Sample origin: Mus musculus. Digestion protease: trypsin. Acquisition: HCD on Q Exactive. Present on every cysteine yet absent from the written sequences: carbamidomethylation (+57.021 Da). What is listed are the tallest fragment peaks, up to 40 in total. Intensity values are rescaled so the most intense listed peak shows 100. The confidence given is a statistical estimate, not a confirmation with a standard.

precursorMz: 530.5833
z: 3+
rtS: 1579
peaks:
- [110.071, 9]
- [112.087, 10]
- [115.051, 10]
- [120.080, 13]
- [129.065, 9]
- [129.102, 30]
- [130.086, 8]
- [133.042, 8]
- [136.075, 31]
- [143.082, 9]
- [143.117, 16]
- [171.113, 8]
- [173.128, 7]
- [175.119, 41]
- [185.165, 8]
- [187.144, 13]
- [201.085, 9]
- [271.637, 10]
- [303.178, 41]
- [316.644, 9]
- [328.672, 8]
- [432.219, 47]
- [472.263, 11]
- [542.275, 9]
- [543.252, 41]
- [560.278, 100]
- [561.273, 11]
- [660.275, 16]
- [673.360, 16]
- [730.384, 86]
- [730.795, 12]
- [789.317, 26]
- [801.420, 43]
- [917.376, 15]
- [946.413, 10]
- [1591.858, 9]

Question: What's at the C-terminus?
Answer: The residue is arginine (R).

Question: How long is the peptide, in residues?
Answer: Residue count: 13.

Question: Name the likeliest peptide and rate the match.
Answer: {"CK[+114.0429]DAAEAGLQEQR": "high"}

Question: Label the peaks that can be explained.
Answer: [(112.087, "imm(R-NH3)"), (129.065, "internal AG"), (133.042, "a1"), (143.082, "internal AA"), (143.117, "internal GL-CO"), (171.113, "internal GL"), (175.119, "y1"), (201.085, "internal AE"), (271.637, "y4-H2O++"), (303.178, "y2"), (328.672, "y5-NH3++"), (432.219, "y3"), (543.252, "y4-NH3"), (560.278, "y4"), (660.275, "b5"), (673.360, "y5"), (730.384, "y6"), (789.317, "b6"), (801.420, "y7"), (917.376, "b8")]

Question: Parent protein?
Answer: ATP-dependent RNA helicase DHX58 (Dhx58, Q99J87), residues 266 to 278.

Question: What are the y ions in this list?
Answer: y1, y2, y3, y4, y5, y6 and y7.